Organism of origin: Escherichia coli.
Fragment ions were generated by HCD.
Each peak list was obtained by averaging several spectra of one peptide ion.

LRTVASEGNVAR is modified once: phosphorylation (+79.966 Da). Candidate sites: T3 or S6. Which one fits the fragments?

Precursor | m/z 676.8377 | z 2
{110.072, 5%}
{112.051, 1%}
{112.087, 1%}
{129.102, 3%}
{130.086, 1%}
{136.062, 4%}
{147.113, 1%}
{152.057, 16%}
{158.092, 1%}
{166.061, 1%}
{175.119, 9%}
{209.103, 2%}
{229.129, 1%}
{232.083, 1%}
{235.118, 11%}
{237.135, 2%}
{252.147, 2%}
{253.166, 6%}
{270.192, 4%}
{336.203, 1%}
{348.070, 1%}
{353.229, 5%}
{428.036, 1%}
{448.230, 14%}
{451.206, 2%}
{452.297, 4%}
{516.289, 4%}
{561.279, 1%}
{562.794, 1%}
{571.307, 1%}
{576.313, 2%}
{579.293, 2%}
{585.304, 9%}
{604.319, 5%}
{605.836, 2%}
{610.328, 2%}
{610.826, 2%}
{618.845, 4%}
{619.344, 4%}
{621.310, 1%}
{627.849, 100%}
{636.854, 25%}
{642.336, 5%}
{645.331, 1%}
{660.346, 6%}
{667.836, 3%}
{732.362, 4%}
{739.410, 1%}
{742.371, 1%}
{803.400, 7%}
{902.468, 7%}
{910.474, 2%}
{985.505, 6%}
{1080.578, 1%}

The ion evidence from y7 at 732.362, y8 at 803.400 and y9 at 902.468 matches a modified T3 and not a modification on S6. The site turns out to be T3: LRT[Phospho]VASEGNVAR.

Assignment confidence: 99%
Assignments: 112.087 = Imm-R-NH3 | 158.092 = y1-NH3 | 175.119 = y1 | 229.129 = y2-NH3 | 253.166 = b2-NH3 | 270.192 = b2 | 353.229 = b3-H3PO4 | 451.206 = b3 | 452.297 = b4-H3PO4 | 516.289 = y5 | 571.307 = y11-H3PO4++ | 621.310 = b5 | 627.849 = parent-H3PO4++ | 645.331 = y6 | 667.836 = parent-H2O++ | 732.362 = y7 | 739.410 = b7-H3PO4 | 803.400 = y8 | 902.468 = y9 | 910.474 = b9-H3PO4 | 985.505 = y10-H3PO4 | 1080.578 = b11-H3PO4